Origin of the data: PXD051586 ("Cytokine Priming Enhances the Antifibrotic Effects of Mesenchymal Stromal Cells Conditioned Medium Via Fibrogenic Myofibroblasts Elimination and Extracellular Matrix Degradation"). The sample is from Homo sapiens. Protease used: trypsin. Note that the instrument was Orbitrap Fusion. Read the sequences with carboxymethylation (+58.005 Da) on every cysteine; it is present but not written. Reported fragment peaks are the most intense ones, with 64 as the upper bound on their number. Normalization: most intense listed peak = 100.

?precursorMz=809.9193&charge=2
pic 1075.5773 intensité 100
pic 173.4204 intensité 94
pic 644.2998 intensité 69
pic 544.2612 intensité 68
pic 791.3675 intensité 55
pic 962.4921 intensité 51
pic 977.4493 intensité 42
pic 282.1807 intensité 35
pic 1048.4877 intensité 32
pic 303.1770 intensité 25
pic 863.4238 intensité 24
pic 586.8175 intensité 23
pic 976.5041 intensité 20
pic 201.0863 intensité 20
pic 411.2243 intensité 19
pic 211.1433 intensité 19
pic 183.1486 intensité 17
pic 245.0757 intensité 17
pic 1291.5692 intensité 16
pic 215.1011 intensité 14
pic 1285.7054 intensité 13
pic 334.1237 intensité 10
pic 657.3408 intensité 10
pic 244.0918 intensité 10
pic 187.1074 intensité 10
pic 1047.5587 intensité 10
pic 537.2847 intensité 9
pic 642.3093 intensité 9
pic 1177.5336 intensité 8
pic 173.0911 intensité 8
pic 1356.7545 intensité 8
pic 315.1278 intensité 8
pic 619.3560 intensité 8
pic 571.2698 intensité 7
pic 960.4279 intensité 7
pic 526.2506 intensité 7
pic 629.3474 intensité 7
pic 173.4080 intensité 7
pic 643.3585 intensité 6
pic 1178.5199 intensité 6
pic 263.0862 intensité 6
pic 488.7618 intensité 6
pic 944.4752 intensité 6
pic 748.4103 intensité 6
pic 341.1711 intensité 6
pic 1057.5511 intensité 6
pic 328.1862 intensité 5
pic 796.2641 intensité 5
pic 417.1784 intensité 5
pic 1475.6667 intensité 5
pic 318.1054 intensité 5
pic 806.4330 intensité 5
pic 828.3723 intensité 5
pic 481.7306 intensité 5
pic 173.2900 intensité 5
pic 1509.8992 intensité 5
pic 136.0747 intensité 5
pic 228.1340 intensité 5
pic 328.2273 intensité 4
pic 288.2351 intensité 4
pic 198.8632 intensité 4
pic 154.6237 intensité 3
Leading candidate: VPTAHLEDVLPLAED (near certain)
Modified residues: none
Error: -0.6 ppm
Backbone bonds with an ion: 7 of 14
Source protein: Vitamin D-binding protein (GC, Q3MHN5)
Position in protein: 243-257
Specificity: one end was not made by the enzyme
Explained peaks:
pic 1075.5773 intensité 100 (b10)
pic 173.4204 intensité 94 (unassigned)
pic 644.2998 intensité 69 (unassigned)
pic 544.2612 intensité 68 (y5)
pic 791.3675 intensité 55 (unassigned)
pic 962.4921 intensité 51 (b9)
pic 977.4493 intensité 42 (unassigned)
pic 282.1807 intensité 35 (internal-PLA)
pic 1048.4877 intensité 32 (unassigned)
pic 303.1770 intensité 25 (unassigned)
pic 863.4238 intensité 24 (b8)
pic 586.8175 intensité 23 (b11++)
pic 976.5041 intensité 20 (unassigned)
pic 201.0863 intensité 20 (unassigned)
pic 411.2243 intensité 19 (internal-PLAE)
pic 211.1433 intensité 19 (unassigned)
pic 183.1486 intensité 17 (unassigned)
pic 245.0757 intensité 17 (y2-H2O)
pic 1291.5692 intensité 16 (unassigned)
pic 215.1011 intensité 14 (unassigned)
pic 1285.7054 intensité 13 (b12)
pic 334.1237 intensité 10 (y3)
pic 657.3408 intensité 10 (y6)
pic 244.0918 intensité 10 (unassigned)
pic 187.1074 intensité 10 (unassigned)
pic 1047.5587 intensité 10 (unassigned)
pic 537.2847 intensité 9 (unassigned)
pic 642.3093 intensité 9 (unassigned)
pic 1177.5336 intensité 8 (unassigned)
pic 173.0911 intensité 8 (unassigned)
pic 1356.7545 intensité 8 (b13)
pic 315.1278 intensité 8 (unassigned)
pic 619.3560 intensité 8 (b6)
pic 571.2698 intensité 7 (unassigned)
pic 960.4279 intensité 7 (unassigned)
pic 526.2506 intensité 7 (y5-H2O)
pic 629.3474 intensité 7 (unassigned)
pic 173.4080 intensité 7 (unassigned)
pic 643.3585 intensité 6 (b12++)
pic 1178.5199 intensité 6 (unassigned)
pic 263.0862 intensité 6 (y2)
pic 488.7618 intensité 6 (unassigned)
pic 944.4752 intensité 6 (b9-H2O)
pic 748.4103 intensité 6 (unassigned)
pic 341.1711 intensité 6 (unassigned)
pic 1057.5511 intensité 6 (unassigned)
pic 328.1862 intensité 5 (internal-DVL)
pic 796.2641 intensité 5 (unassigned)
pic 417.1784 intensité 5 (unassigned)
pic 1475.6667 intensité 5 (unassigned)
pic 318.1054 intensité 5 (unassigned)
pic 806.4330 intensité 5 (unassigned)
pic 828.3723 intensité 5 (unassigned)
pic 481.7306 intensité 5 (unassigned)
pic 173.2900 intensité 5 (unassigned)
pic 1509.8992 intensité 5 (unassigned)
pic 136.0747 intensité 5 (unassigned)
pic 228.1340 intensité 5 (unassigned)
pic 328.2273 intensité 4 (unassigned)
pic 288.2351 intensité 4 (unassigned)
pic 198.8632 intensité 4 (unassigned)
pic 154.6237 intensité 3 (unassigned)